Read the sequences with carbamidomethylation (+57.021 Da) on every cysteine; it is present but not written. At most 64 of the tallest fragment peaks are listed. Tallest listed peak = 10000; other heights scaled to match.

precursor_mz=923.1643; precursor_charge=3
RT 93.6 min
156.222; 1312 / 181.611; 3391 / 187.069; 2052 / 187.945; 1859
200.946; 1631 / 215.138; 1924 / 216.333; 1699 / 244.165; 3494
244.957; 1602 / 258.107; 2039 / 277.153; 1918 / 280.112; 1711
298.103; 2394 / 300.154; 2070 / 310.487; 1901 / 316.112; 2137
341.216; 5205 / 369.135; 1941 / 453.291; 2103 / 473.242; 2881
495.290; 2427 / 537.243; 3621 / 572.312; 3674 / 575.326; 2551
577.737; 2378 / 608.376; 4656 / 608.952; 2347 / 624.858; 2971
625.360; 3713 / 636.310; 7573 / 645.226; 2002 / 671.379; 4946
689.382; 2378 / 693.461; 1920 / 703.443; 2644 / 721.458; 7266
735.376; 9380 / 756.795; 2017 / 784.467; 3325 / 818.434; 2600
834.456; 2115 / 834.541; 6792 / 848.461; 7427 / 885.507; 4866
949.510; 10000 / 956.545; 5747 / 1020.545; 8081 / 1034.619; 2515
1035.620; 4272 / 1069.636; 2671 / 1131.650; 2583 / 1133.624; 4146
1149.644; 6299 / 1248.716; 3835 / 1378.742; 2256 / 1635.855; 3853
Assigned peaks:
537.243  y4
636.310  y5 +V
735.376  y6 +V
848.461  y7 +L
949.510  y8 +T
1020.545  y9 +A
1133.624  y10 +L
495.290  b5
608.376  b6 +L
721.458  b7 +I
834.541  b8 +I
453.291  b9(2+) +A
1034.619  b10 +E
1149.644  b11 +D
575.326  b11(2+)
1248.716  b12 +V
624.858  b12(2+)
689.382  b13(2+) +E
473.242  y4-CH4SO
572.312  y5-CH4SO
671.379  y6-CH4SO
784.467  y7-CH4SO
885.507  y8-CH4SO
956.545  y9-CH4SO
1069.636  y10-CH4SO
703.443  b7-H2O
693.461  a7
187.069  internal-EG
215.138  internal-TL
258.107  internal-GEA
298.103  internal-AED-H2O
316.112  internal-AED
625.360  b12(2+) iso1
Candidates:
1. [+27.9949]-AGKPLLIIAEDVEGEALATLVVNTM[+15.9949]R - weak
Observed mass: 2766.471 Da

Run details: Digest: trypsin. Spectra were acquired by HCD fragmentation; the instrument was Orbitrap Fusion Lumos.